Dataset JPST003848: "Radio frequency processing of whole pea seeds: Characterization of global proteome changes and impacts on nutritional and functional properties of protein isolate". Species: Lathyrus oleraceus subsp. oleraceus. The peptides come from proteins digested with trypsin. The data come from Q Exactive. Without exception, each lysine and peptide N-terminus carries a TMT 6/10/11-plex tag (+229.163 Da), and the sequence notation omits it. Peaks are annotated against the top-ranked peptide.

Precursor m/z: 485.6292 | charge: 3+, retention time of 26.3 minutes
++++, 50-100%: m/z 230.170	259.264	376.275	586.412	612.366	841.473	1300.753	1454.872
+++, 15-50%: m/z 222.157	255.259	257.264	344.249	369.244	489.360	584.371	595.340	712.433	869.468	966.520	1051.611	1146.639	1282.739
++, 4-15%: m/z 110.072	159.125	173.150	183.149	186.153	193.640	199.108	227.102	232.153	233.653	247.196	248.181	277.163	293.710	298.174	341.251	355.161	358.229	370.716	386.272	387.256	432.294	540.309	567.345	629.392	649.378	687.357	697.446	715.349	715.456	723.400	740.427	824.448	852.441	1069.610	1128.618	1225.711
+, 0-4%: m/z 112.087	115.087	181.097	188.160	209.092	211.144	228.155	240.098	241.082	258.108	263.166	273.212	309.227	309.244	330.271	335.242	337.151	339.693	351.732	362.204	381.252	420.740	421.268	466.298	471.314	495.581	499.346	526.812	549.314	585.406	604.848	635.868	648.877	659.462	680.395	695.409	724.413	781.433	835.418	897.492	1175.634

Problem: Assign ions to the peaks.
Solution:
| m/z | ion |
|---|---|
| 376.275 | y1+ |
| 489.360 | y2+ |
| 586.412 | y3+ |
| 293.710 | y3++ |
| 715.456 | y4+ |
| 358.229 | y4++ |
| 1069.610 | y7+ |
| 386.272 | b1+ |
| 193.640 | b1++ |
| 612.366 | b3+ |
| 740.427 | b4+ |
| 370.716 | b4++ |
| 869.468 | b5+ |
| 966.520 | b6+ |
| 540.309 | b7++ |
| 697.446 | y4-H2O+ |
| 466.298 | b2-NH3+ |
| 233.653 | b2-NH3++ |
| 595.340 | b3-NH3+ |
| 298.174 | b3-NH3++ |
| 723.400 | b4-NH3+ |
| 362.204 | b4-NH3++ |
| 852.441 | b5-NH3+ |
| 584.371 | a3+ |
| 712.433 | a4+ |
| 841.473 | a5+ |
| 1454.872 | prec+ |
| 337.151 | internal PEQ-H2O |
| 355.161 | internal PEQ |
| 112.087 | imm. R-NH3 |
| 230.170 | tag ion |

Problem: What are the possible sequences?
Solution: RPEQEPIK (very high)

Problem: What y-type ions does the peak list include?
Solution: y1, y2, y3, y4 and y7.

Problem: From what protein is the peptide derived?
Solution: SMP domain-containing protein (KIW84_056656, A0A9D4X143, Pisum sativum), residues 8 to 15; it is shared, with other genes numbering 1.

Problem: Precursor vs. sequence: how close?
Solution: Against the calculated m/z of 485.6292, the error is -0.1 ppm.

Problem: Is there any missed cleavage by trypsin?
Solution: There are none.